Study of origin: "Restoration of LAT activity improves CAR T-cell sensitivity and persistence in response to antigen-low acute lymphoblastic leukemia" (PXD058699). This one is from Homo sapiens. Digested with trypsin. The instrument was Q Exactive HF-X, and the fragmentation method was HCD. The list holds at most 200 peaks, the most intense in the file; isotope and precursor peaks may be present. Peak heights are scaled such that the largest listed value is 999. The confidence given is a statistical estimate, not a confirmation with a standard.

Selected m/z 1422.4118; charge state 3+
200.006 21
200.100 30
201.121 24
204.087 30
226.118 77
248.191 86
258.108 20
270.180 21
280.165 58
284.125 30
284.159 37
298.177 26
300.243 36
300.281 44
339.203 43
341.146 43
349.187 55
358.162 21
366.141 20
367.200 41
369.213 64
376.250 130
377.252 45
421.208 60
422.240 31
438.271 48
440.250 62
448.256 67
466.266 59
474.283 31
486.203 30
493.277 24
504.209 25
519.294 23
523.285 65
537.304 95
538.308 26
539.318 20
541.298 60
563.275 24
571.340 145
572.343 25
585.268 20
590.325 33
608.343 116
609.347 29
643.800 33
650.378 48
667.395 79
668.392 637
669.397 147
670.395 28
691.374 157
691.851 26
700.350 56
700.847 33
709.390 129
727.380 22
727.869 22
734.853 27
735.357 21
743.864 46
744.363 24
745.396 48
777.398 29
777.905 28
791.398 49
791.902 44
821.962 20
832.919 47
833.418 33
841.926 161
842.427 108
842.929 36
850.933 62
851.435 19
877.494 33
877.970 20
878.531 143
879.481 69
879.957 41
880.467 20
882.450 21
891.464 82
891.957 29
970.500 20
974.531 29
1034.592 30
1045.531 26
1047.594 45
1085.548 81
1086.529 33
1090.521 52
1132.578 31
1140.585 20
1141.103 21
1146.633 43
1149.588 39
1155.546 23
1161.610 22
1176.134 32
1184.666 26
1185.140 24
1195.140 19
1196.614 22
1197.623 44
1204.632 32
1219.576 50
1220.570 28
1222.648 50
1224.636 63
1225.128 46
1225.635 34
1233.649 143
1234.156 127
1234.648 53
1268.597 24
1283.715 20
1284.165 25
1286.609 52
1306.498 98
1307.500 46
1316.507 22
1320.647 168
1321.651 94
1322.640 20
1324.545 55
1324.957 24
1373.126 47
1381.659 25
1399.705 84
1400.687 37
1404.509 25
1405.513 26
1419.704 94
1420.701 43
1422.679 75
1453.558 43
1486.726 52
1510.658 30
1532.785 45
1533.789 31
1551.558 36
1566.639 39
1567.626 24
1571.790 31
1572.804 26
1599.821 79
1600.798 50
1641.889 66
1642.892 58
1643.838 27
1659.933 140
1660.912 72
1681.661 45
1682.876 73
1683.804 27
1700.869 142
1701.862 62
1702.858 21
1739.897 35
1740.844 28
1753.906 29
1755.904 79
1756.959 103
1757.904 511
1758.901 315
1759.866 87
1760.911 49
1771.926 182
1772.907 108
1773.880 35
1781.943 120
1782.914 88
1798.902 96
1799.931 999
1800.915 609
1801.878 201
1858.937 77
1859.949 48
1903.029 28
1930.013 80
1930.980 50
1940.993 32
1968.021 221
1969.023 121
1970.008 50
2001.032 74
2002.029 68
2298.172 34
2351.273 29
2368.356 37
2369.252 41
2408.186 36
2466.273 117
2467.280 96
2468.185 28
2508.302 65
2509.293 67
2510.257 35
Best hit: EVEQPR[Label:13C(6)]PQDSNLSLTVPAPTVAATPQLVTSSS[Phospho]PLPPPEPK[Label:2H(4)]
Est. probability: 65%
Not ruled out: EVEQPR[Label:13C(6)]PQDSNLSLTVPAPTVAATPQLVTSS[Phospho]SPLPPPEPK[Label:2H(4)] (15%); EVEQPR[Label:13C(6)]PQDSNLSLTVPAPTVAATPQLVTS[Phospho]SSPLPPPEPK[Label:2H(4)] (10%)
The site of the modification is ambiguous.
From protein: Histone lysine demethylase PHF8 (PHF8, Q9UPP1)
Residues: 938-977
Observed mass: 4264.214 Da
What each peak is for the first candidate:
b16: 1799.931
y6: 668.392
y16: 1757.904
y16 13C: 1758.901
b18: 1968.021
a16: 1771.926
y12: 1320.647
b15-H2O++: 841.926
y6 13C: 669.397
y5: 571.340
y8: 878.531
y24++: 1233.649
b15: 1700.869
y16-H3PO4: 1659.933
y24++ 13C: 1234.156
b18 13C: 1969.023
b16-H2O: 1781.943
y24: 2466.273
b15-H2O++ 13C: 842.427
y24 13C: 2467.280
internal PAPTVA: 537.304
y12 13C: 1321.651
y13: 1419.704
b16-NH3: 1782.914
y2: 248.191
b12: 1399.705
b16-H2O++: 891.464
b9: 1085.548
y18: 1930.013
b14: 1599.821
internal QP: 226.118
y17: 1858.937
y19: 2001.032
b15-H2O: 1682.876
y19 13C: 2002.029
b24 13C: 2509.293
b24: 2508.302
internal TVPA: 369.213
y24-H2O++: 1224.636
b15 13C: 1701.862
b15++: 850.933
internal TPQL: 440.250
internal PPPE: 421.208
internal PTVAAT: 541.298
internal PAPTV: 466.266
internal TVP-H2O: 280.165
b12++: 700.350
y24++ 13C2: 1234.648
b13: 1486.726
b11: 1286.609
y12-H3PO4: 1222.648
y11: 1219.576
b14-H2O++: 791.398
y34++: 1760.911
b6: 745.396
y17 13C: 1859.949
internal PQLV: 438.271
y6-H2O: 650.378
b13++: 743.864
y24-H2O++ 13C: 1225.128
y14: 1532.785
b14-H2O++ 13C: 791.902
internal PQL: 339.203
internal PQD: 341.146
y13 13C: 1420.701
y23: 2369.252
internal PAPT: 367.200
y22++: 1149.588
y24-H3PO4: 2368.356
b15-H2O++ 13C2: 842.929
y16-H2O: 1739.897
y22: 2298.172
y24-H2O++ 13C2: 1225.635
b11++: 643.800
b12++ 13C: 700.847
y23-H2O++: 1176.134
y14 13C: 1533.789
y10: 1132.578
y4: 474.283
y10-H3PO4: 1034.592
b16-H2O++ 13C: 891.957
y6 13C2: 670.395
y16-NH3: 1740.844
y11 13C: 1220.570
y19-H3PO4: 1903.029
b15-NH3: 1683.804
b13-H2O++: 734.853
y15-NH3: 1643.838
y9: 1045.531
internal PAPTVA 13C: 538.308
internal TVP: 298.177
y24-H3PO4++: 1184.666
b12-H2O: 1381.659
y5 13C: 572.343
b11-H2O: 1268.597
y23++: 1185.140
b13++ 13C: 744.363
a2: 201.121
b10-NH3: 1155.546
b6-H2O: 727.380
b13-H2O++ 13C: 735.357
b15 13C2: 1702.858
b3: 358.162
y22-NH3++: 1141.103
internal EQ: 258.108
internal PQLVT: 539.318
b8: 970.500
y22-H2O++: 1140.585
b23-H2O++: 1195.140
b15++ 13C: 851.435